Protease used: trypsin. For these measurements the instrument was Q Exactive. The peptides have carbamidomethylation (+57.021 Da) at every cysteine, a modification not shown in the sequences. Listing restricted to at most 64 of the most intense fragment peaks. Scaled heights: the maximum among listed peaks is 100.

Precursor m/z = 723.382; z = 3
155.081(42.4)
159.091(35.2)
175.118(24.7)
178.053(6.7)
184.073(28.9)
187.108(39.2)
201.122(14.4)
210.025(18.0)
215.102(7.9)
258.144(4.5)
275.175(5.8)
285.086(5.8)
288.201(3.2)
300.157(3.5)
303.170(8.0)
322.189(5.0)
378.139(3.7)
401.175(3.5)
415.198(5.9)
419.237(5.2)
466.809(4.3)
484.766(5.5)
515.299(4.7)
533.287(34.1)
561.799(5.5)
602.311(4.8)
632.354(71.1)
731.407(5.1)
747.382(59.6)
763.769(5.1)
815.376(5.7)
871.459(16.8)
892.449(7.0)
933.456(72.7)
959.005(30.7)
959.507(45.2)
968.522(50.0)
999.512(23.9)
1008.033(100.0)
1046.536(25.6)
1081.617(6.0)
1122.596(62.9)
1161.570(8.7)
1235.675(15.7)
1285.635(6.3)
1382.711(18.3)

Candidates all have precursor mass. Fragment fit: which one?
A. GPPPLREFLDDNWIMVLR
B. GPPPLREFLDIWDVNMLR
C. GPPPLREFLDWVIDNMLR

Option B. b and y ions that find a matching peak: 8 for A, 14 for B and 10 for C.

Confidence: confident
Ions assigned:
  155.081 b2
  159.091 imm(W)
  175.118 y1
  187.108 internal DV-CO
  215.102 internal DV
  288.201 y2
  415.198 internal DIW
  419.237 y3
  533.287 y4
  561.799 b10^2
  632.354 y5
  747.382 y6
  933.456 y7
  959.005 y15^2
  959.507 y15^2+i
  1046.536 y8
  1122.596 b10
  1161.570 y9
  1235.675 b11